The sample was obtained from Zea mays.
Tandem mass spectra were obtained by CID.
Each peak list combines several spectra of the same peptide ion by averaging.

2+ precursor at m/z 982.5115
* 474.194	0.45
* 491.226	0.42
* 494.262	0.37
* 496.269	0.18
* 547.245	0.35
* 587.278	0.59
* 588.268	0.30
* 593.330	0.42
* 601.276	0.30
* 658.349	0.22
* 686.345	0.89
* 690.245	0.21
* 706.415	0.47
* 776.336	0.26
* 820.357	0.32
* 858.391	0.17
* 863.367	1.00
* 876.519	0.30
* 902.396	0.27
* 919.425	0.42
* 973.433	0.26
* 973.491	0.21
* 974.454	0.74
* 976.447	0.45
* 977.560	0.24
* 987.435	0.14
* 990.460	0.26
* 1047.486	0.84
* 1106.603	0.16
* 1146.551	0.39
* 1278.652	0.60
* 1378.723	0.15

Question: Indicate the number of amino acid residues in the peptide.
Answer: Number of residues: 18.

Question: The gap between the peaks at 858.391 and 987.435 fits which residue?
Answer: A difference of 129.044 is observed; it matches glutamate (E), residue mass 129.043.

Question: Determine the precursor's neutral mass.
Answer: 1963.008 Da [(m/z − 1.00728) × 2].

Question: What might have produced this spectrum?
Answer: IAEC(cam)LVGDETGIIVFTAR
Confidence in the match: very high

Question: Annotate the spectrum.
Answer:
b4	474.194
y4	494.262
b5	587.278
y5	593.330
a6	658.349
b6	686.345
y6	706.415
b8	858.391
y8	876.519
precursor-H2O++	973.491
y9	977.560
b9	987.435
y10	1106.603
y12	1278.652

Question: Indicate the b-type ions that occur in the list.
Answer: b4, b5, b6, b8 and b9.